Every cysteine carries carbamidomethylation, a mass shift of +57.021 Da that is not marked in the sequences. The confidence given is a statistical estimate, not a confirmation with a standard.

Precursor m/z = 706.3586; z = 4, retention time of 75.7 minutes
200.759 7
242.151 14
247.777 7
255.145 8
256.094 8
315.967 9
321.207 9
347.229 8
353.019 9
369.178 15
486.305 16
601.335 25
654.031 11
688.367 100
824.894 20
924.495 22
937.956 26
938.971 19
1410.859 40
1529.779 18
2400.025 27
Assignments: 486.305 y4, 601.335 y5, 688.367 y6, 242.151 b2, 937.956 b17++, 255.145 y2-NH3
Assignment: IQYKDFSNAVASHDALNFLSDTIPR (low)

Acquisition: Sample: Candida albicans. Enzymatic digestion was performed using trypsin. Instrument for these spectra: Q Exactive.